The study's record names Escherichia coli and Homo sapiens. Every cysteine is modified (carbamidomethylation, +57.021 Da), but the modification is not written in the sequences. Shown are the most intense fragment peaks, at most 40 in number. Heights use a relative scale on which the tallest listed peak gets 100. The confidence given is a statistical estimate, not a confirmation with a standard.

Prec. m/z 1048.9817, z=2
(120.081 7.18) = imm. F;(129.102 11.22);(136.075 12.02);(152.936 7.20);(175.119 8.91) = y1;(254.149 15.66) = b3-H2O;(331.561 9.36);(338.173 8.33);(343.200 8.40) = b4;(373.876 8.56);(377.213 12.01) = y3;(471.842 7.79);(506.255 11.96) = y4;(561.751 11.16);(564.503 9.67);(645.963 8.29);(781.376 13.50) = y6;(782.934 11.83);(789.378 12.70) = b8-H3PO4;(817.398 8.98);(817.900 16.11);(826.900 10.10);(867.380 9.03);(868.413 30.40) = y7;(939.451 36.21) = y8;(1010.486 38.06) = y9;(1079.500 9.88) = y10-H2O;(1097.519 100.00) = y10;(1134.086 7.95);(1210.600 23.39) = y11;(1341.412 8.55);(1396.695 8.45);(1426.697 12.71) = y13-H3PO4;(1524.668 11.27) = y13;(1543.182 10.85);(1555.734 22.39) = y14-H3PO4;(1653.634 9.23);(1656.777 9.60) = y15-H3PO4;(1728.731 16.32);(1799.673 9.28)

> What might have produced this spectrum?
1. ASLATES(ph)FISAASFQETTR	0.99

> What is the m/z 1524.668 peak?
m/z 1524.668 is due to y13, that is, the last 13 residues (SFISAASFQETTR), charge 1+.